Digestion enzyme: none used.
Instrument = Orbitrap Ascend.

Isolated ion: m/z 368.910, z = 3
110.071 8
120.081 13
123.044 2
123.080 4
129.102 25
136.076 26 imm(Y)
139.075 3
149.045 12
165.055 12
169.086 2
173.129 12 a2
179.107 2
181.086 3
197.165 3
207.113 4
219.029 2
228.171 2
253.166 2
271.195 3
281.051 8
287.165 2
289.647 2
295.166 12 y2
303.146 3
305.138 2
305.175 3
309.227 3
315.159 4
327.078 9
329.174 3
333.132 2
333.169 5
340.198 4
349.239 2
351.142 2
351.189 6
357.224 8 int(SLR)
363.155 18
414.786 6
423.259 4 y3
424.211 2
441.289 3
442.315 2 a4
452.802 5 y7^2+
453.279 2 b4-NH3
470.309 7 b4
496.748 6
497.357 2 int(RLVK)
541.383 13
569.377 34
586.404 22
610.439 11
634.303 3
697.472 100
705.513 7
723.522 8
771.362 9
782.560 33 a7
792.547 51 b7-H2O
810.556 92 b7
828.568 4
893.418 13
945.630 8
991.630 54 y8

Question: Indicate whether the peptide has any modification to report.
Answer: No modification to report.

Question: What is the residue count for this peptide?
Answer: Residues: 9.

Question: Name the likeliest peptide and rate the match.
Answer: ISLRLVKLY 98%

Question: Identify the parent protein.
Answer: Dedicator of cytokinesis protein 11 (DOCK11, Q5JSL3), residues 1795 to 1803.

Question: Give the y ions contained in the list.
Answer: y2, y3, y7 and y8.

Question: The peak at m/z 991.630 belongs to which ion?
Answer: You are looking at y8 at m/z 991.630, which corresponds to the last 8 residues (SLRLVKLY), charge 1+.

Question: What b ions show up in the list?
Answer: b4 and b7.